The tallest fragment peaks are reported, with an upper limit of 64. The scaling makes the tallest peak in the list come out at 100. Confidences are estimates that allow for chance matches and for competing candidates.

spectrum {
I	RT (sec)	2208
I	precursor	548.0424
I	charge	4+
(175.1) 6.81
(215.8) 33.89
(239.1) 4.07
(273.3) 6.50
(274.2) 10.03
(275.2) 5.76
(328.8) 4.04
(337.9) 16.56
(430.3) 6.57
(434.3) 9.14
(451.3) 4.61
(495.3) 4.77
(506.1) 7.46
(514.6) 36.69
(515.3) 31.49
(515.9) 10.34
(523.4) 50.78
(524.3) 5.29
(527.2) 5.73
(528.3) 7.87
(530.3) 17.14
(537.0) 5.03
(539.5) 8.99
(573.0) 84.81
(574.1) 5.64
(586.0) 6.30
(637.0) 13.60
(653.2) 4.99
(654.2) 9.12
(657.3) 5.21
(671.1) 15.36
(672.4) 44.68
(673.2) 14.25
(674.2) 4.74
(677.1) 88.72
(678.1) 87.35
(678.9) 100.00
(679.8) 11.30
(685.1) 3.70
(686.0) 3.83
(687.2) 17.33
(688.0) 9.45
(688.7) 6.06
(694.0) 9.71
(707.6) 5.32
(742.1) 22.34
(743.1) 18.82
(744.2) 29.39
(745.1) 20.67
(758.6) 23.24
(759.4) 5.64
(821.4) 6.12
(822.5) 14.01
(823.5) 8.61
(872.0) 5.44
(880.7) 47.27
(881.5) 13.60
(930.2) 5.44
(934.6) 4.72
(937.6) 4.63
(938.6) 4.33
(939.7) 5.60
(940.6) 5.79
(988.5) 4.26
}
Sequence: [TMTpro]-EYK[TMTpro]DQNEEDVRR
Conf.: 0.99
Precursor mass error: +1.6 ppm; Matched intensity: 37%; Backbone bonds with an ion: 10 of 11; From protein: Cathepsin S (Ctss, A0ABK0LWY8); Protein's organism: Rattus norvegicus; Measured neutral mass: 2188.140 Da; Order not fixed by the main ion series: Y2-K3
Peak annotations: y1 = 175.1; y3 = 430.3; y3²⁺ = 215.8; y4²⁺ = 273.3; y5²⁺ = 337.9; y8²⁺ = 523.4; b1 = 434.3; b3²⁺ = 515.3; b4²⁺ = 573.0; b5²⁺ = 637.0; b6²⁺ = 694.0; b7²⁺ = 758.6; b9²⁺ = 880.7; b10²⁺ = 930.2; b11³⁺ = 672.4; y4-H2O = 527.2; y4-NH3 = 528.3; y5-NH3 = 657.3

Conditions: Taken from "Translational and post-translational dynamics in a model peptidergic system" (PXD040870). The sample was prepared from Rattus norvegicus. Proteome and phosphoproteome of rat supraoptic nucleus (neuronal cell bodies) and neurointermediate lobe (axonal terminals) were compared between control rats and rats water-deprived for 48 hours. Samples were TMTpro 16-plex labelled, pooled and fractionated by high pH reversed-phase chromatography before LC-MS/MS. Sample conditions: strain: Sprague Dawley; material: supraoptic nucleus (neuronal cell bodies); group: treatments mixed within TMT plex: control and 48 h water deprivation; fraction: 12. Digest: trypsin. These are CID spectra acquired on Orbitrap Fusion Lumos. Low-resolution MS/MS; allow 0.5 m/z on fragment masses.